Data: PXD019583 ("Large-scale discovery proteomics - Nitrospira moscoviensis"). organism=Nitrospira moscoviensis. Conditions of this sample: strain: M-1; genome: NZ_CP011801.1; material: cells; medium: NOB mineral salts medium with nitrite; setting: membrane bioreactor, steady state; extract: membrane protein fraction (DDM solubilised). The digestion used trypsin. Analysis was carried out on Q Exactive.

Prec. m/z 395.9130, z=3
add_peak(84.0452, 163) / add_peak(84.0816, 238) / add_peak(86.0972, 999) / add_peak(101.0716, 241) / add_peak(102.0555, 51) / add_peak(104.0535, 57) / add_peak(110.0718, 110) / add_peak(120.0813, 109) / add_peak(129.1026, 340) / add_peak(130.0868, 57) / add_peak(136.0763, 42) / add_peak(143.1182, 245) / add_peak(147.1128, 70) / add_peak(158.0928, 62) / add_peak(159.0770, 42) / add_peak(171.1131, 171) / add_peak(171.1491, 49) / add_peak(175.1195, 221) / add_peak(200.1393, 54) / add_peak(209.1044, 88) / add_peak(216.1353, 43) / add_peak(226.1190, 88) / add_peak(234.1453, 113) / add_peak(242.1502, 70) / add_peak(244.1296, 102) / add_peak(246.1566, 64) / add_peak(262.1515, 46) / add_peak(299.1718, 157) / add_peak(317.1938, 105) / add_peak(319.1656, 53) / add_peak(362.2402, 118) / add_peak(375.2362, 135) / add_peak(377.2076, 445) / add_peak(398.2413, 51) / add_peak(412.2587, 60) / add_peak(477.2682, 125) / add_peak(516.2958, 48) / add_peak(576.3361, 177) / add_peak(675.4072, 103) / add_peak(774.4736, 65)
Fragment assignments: 147.1128 = y(1); 234.1453 = y(2); 362.2402 = y(3); 477.2682 = y(4); 576.3361 = y(5); 675.4072 = y(6); 774.4736 = y(7); 171.1131 = b(2); 412.2587 = b(4); 129.1026 = y(1)-H2O; 130.0868 = y(1)-NH3; 216.1353 = y(2)-H2O; 143.1182 = a(2); 242.1502 = internal-LQ; 244.1296 = internal-DK; 299.1718 = internal-GLQ; 398.2413 = internal-GLQV; 84.0452 = Q-NH3 immonium; 84.0816 = K-NH3 immonium; 86.0972 = L/I immonium; 101.0716 = Q immonium
Sequence: LGLQVVVDKSK, probability 99%
Molecular formula: C53H96N14O16 | Calculated monoisotopic mass: 1184.7129 Da | Precursor error: +3.6 ppm | Share of listed intensity explained: 67% | Bonds covered: 8 of 10 | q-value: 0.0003 | Protein match: Putative Outer membrane chaperone Skp (Modular protein) (NITMOv2_3539, A0A0K2GG71) | Observed mass: 1184.717 Da | Residues whose order the peaks leave open: L1-G2, L3-Q4